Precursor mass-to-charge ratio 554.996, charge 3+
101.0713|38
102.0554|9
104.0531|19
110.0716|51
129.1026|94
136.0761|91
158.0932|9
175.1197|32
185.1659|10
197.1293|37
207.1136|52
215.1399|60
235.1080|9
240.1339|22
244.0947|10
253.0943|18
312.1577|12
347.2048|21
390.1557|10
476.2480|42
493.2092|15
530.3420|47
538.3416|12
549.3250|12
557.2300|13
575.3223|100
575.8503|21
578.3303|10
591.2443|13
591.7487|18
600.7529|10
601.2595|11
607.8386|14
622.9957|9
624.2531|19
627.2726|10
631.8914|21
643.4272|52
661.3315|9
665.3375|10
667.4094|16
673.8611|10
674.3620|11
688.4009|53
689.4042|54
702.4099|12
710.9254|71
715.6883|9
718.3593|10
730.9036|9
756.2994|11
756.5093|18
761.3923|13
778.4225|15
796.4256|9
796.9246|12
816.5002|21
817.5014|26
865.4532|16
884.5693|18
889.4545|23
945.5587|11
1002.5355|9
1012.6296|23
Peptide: ELSALHQQIINLRK (0.99)
Modifications: none | Calculated mass: 1661.9577 Da | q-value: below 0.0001 | From protein: DUF2680 domain-containing protein (SAMN02745219_00700, A0A1M6CJ99) | Position in protein: 37-50 | Order not shown by the fragments: E1-L2, L5-H6, N11-K14
Fragment ions: 101.0713 (immonium Q), 102.0554 (a1), 110.0716 (immonium H), 129.1026 (y1-18), 215.1399 (a2), 312.1577 (b3-18), 530.3420 (y4), 549.3250 (p-17^3+), 631.8914 (y10^2+), 643.4272 (y5), 667.4094 (y11^2+), 702.4099 (y12-17^2+), 710.9254 (y12^2+), 756.5093 (y6), 761.3923 (b7-18), 884.5693 (y7), 889.4545 (b8-18), 1002.5355 (b9-18), 1012.6296 (y8)
Probably co-isolated: AYDHHMLDQSAQKIVETAR, 4+, precursor 554.03. Ions: 175.1197 (y1), 235.1080 (b2), 347.2048 (y3), 476.2480 (y4), 624.2531 (b5), 688.4009 (y6), 816.5002 (y7)

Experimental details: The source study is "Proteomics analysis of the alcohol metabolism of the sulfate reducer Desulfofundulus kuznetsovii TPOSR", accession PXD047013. Species: Desulfofundulus sp. TPOSR. Sample details: strain: TPOSR (DSM 110707); genome: GCF_011393055.1; material: cells; treatment: lactate (20 mM) as electron donor; time: mid-exponential phase. Enzyme used for proteolysis: trypsin. Spectra from Orbitrap Exploris 480, fragmentation method HCD.